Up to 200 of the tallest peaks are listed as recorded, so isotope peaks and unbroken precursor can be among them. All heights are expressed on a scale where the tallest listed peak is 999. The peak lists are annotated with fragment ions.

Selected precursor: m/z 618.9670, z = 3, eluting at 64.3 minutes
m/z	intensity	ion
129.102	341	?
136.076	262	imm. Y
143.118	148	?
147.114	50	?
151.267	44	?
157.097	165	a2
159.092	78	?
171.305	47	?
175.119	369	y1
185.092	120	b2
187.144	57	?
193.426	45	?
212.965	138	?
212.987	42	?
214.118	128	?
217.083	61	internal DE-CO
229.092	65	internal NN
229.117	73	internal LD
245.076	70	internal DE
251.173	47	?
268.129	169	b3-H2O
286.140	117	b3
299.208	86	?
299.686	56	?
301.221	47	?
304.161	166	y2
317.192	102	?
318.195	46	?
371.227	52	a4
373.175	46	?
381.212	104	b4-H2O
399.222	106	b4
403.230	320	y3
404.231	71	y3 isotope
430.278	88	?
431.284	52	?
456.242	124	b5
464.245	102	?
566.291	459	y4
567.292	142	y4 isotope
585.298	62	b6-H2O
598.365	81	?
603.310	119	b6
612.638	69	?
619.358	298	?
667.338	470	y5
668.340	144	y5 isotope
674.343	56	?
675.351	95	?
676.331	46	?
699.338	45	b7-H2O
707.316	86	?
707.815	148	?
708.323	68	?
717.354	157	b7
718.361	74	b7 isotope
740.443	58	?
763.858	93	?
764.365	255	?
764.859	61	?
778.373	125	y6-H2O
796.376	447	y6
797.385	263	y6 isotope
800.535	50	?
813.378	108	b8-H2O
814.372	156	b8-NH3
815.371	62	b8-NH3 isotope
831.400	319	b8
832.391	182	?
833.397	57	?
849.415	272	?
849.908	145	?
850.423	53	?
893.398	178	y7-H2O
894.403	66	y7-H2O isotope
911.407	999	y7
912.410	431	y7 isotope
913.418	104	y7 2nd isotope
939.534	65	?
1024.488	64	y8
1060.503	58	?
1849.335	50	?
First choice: SPTIGFNNLDETYVER
Confidence: 0.99
PTMs: none
Formula: C81H123N21O29
Calculated monoisotopic mass: 1853.8796 Da
Precursor error: -0.2 ppm
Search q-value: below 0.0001
Protein's organism: Bos taurus

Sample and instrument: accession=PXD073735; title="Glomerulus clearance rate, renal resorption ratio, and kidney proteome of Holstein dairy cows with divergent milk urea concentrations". The material is from Bos taurus. Conditions of this sample: strain: German Holstein; material: kidney cortex and medulla; medium: total mixed ration, 15% crude protein. The proteins were cleaved with trypsin. Run on Q Exactive HF.